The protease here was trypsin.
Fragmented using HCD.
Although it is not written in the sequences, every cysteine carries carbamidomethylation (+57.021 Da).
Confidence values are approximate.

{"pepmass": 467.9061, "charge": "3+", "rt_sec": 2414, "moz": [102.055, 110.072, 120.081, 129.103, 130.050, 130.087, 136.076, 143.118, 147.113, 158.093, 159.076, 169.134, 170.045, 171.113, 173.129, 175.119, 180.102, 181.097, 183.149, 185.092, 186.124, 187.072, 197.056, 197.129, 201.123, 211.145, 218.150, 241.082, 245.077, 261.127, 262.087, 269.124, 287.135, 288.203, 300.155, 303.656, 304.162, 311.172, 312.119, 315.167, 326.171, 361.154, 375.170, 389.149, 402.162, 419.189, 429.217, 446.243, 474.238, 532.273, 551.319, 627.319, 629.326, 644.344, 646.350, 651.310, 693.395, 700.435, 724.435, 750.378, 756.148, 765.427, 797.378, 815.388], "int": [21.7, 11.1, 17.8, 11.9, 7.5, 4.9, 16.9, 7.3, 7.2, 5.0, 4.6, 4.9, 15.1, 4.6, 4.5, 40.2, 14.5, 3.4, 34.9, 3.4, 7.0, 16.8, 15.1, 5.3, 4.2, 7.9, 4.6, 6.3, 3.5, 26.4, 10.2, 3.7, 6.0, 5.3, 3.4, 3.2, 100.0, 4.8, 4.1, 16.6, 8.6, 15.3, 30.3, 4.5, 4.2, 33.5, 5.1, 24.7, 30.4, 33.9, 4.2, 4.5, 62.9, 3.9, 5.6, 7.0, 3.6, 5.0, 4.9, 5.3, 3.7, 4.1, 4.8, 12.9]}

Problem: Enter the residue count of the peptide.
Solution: Its length is 12 residues.

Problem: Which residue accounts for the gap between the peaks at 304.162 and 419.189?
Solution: The gap equals 115.027 and corresponds to aspartate (D), which has a residue mass of 115.027.

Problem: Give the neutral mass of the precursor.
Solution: With 1.00728 as the proton mass, (m/z − 1.00728) × 3 = 1400.696 Da.

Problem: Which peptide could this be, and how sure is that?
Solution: IM[Oxidation]NVIGEPIDER
Posterior probability: 0.99

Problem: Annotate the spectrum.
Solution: 175.119 -> y1 +R, 304.162 -> y2 +E, 419.189 -> y3 +D, 532.273 -> y4 +I, 629.326 -> y5 +P, 315.167 -> y5(2+), 815.388 -> y7 +GE, 261.127 -> b2 +IM[Oxidation], 375.170 -> b3 +N, 474.238 -> b4 +V, 644.344 -> b6 +IG, 158.093 -> y1-NH3, 287.135 -> y2-NH3, 402.162 -> y3-NH3, 797.378 -> y7-H2O, 197.129 -> b2-CH4SO, 311.172 -> b3-CH4SO, 627.319 -> b6-NH3, 446.243 -> a4, 143.118 -> internal IG-CO, 159.076 -> internal GE-CO, 171.113 -> internal IG, 183.149 -> internal PI-CO, 187.072 -> internal GE, 211.145 -> internal PI, 245.077 -> internal DE, 262.087 -> internal M[Oxidation]N, 300.155 -> internal IGE, 326.171 -> internal PID, 361.154 -> internal M[Oxidation]NV, 102.055 -> imm E

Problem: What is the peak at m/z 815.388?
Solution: The ion y7 accounts for m/z 815.388: the last 7 residues (GEPIDER), charge 1+.